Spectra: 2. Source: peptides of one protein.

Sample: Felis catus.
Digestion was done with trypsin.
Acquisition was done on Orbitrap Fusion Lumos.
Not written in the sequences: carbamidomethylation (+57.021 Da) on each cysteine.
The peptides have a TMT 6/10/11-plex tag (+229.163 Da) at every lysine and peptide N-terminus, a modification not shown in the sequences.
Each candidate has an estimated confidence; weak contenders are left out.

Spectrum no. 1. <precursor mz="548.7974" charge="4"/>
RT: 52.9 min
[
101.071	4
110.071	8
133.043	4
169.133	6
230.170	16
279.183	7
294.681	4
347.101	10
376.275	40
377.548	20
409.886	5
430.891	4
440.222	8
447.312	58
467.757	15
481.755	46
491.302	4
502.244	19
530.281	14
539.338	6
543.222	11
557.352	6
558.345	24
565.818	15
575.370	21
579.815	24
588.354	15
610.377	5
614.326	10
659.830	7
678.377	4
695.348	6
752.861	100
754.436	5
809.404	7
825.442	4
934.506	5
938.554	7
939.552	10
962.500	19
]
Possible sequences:
1. RYEFHPVCADLQAK (confidence 0.99)
Assigned peaks:
376.275,y1
447.312,y2
575.370,y3
678.377,b3
825.442,b4
962.500,b5
481.755,b5++
530.281,b6++
579.815,b7++
659.830,b8++
440.222,b8+++
695.348,b9++
752.861,b10++
502.244,b10+++
809.404,b11++
558.345,y3-NH3
934.506,a5
347.101,int CAD
543.222,int PVCAD
101.071,imm(Q)
110.071,imm(H)
133.043,imm(C(cam))
230.170,tag ion

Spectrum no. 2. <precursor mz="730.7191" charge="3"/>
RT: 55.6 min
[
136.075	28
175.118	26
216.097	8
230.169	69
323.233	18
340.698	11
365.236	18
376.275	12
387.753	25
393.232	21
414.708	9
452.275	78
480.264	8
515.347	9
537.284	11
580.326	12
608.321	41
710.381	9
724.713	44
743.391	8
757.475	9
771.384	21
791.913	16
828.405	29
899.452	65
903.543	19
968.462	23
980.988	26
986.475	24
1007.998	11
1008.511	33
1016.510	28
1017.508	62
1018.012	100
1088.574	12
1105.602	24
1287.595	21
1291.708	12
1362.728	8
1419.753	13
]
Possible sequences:
1. YSGAYGASVSDEELKR (confidence 0.99)
Assigned peaks:
175.118,y1
323.233,y3++
387.753,y4++
903.543,y5
452.275,y5++
1105.602,y7
1291.708,y9
1362.728,y10
1419.753,y11
710.381,y11++
791.913,y12++
393.232,b1
480.264,b2
537.284,b3
608.321,b4
771.384,b5
828.405,b6
986.475,b8
1287.595,b11
1008.511,b15++
515.347,y2-NH3
757.475,y4-NH3
1088.574,y7-NH3
968.462,b8-H2O
365.236,a1
580.326,a4
743.391,a5
724.713,prec-H2O+++
216.097,int SGA
136.075,imm(Y)
230.169,tag ion

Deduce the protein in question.
Coiled-coil-helix-coiled-coil-helix domain containing 3 (CHCHD3, A0ABI7WKS1).

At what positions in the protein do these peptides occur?
YSGAYGASVSDEELKR (49-64), RYEFHPVCADLQAK (181-194).

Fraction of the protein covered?
30 out of 232 residues (13%).